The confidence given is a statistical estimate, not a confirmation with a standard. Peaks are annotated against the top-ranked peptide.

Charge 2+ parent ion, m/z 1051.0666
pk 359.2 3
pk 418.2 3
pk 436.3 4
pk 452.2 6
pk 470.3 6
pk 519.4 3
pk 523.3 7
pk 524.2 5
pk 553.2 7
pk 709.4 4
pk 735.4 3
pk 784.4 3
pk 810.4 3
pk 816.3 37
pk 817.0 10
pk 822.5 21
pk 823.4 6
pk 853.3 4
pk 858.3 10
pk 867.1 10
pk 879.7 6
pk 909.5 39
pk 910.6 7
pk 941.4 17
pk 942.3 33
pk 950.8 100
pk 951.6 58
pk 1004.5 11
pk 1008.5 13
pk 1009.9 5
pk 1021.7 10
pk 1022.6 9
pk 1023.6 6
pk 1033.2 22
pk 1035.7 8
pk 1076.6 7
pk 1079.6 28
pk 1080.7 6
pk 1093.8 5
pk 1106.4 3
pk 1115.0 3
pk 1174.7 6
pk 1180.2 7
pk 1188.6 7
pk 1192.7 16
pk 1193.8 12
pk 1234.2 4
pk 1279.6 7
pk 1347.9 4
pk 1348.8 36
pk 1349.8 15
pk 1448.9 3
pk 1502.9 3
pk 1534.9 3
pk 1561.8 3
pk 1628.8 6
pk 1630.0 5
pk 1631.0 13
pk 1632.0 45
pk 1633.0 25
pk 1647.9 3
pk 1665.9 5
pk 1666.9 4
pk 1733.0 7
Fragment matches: 436.3 -> y4 | 523.3 -> y5 | 822.5 -> y8 | 1008.5 -> y10 | 1079.6 -> y11 | 1348.8 -> y14 | 1534.9 -> y16 | 1632.0 -> y17 | 816.3 -> y17(2+) | 1733.0 -> y18 | 867.1 -> y18(2+) | 950.8 -> y20(2+) | 470.3 -> b5 | 810.4 -> b9 | 1279.6 -> b14 | 1665.9 -> b18 | 858.3 -> y18-H2O(2+) | 942.3 -> y20-H2O(2+) | 452.2 -> b5-H2O | 735.4 -> b8-H2O | 1004.5 -> b11-H2O | 1076.6 -> b12-NH3 | 1561.8 -> b17-NH3 | 1647.9 -> b18-H2O | 909.5 -> y9 or b10 | 1192.7 -> y12 or b13 | 823.4 -> y8 isotope | 1080.7 -> y11 isotope | 1349.8 -> y14 isotope | 1633.0 -> y17 isotope | 1666.9 -> b18 isotope
Suggested sequence: EAPATPSVGVIAVSGEISPSPK[Label:13C(6)15N(2)] - 99%
Chemical formula: C86[13C]6H153N21[15N]2O32
Calculated mass: 2100.1194 Da
Precursor error: -0.4 ppm
Matched intensity: 66%
Bonds covered: 11 of 21
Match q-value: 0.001
Protein match: Nascent polypeptide-associated complex subunit alpha, muscle-specific form (Naca, P70670)
Position in protein: 1189-1210
Protein's organism: Mus musculus
Neutral mass: 2100.119 Da
Order not fixed by the main ion series: E1-A2, P3-A4, S7-V8, V10-I11, V13-S14, G15-I17, P19-K22

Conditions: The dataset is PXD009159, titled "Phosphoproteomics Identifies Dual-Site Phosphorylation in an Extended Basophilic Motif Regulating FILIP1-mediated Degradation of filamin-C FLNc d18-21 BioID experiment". This sample is of Mus musculus origin. Sample details: strain: C2; material: myotubes; treatment: electrical pulse stimulation 4 h; time: differentiation day 4; extract: streptavidin pull-down of biotinylated proteins; mixed conditions: BirA* control, BirA*-FLNc d18-21 with biotin, BirA*-FLNc d18-21 without biotin. Proteins were proteolysed with trypsin. Instrument: LTQ Orbitrap Elite. Fragment m/z values are accurate only to about 0.5.